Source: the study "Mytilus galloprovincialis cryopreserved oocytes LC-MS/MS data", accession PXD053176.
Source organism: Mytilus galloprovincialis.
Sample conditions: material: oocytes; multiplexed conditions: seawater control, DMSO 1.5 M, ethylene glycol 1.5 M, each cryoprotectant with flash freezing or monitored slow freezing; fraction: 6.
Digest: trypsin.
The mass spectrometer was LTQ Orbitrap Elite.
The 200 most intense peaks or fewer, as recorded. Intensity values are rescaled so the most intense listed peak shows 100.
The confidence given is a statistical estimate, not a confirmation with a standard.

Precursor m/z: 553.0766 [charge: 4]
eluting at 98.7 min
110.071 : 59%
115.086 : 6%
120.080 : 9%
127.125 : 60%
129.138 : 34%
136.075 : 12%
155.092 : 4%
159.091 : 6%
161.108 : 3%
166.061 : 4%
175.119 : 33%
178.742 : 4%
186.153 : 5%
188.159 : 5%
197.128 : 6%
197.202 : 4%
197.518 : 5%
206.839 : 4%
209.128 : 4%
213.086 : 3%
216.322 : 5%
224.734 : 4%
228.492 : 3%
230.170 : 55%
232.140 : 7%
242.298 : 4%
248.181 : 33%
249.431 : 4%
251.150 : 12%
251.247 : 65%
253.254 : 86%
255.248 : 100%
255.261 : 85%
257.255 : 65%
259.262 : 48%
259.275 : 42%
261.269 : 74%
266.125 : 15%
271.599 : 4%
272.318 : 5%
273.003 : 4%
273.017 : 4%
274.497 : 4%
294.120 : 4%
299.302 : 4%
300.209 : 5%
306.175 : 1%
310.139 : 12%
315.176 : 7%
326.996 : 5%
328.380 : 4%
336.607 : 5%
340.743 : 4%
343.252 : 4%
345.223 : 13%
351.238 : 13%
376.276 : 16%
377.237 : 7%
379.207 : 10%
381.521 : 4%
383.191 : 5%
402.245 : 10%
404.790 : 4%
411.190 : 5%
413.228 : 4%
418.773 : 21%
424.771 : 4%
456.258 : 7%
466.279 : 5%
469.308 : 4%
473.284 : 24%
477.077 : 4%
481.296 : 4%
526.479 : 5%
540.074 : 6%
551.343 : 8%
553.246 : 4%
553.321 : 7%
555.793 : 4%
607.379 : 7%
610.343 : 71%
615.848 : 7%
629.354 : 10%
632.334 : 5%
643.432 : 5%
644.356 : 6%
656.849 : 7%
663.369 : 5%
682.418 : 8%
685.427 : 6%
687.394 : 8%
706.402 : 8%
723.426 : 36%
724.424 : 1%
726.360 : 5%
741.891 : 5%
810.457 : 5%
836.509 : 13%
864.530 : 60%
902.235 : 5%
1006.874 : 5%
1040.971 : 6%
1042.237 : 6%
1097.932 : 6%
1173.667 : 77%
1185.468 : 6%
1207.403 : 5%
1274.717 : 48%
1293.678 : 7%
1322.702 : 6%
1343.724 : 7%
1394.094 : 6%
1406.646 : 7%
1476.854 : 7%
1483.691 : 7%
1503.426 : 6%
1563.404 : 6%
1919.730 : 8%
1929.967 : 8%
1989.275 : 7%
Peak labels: [(175.119, "y(1)"), (232.140, "y(2)"), (345.223, "y(3)"), (473.284, "y(4)"), (610.343, "y(5)"), (723.426, "y(6)"), (836.509, "y(7)"), (351.238, "b(2)^2"), (864.530, "b(3)"), (481.296, "b(4)^2"), (1173.667, "b(6)"), (1274.717, "b(7)"), (687.394, "b(8)^2"), (456.258, "y(4)-17"), (706.402, "y(6)-17"), (615.848, "y(11)-18^2"), (629.354, "b(7)-17^2"), (310.139, "PPD internal"), (379.207, "LHQ internal"), (411.190, "PPDT internal"), (110.071, "immonium H"), (136.075, "immonium Y"), (230.170, "tag ion"), (127.125, "reporter"), (129.138, "reporter"), (724.424, "y(6) iso1")]
Proposed peptide: [TMT6plex]-K[TMT6plex]NYPPDTVILHQIGR
Posterior probability: 0.99
Runners-up: none found
Formula: C95[13C]8H167N25[15N]2O26
Share of listed intensity explained: 39%
Bond coverage: 12 of 14
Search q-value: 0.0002
Protein match: Uncharacterized protein (MGAL_10B077281, A0A8B6ER28)
Location: 37-51
Species: Mytilus galloprovincialis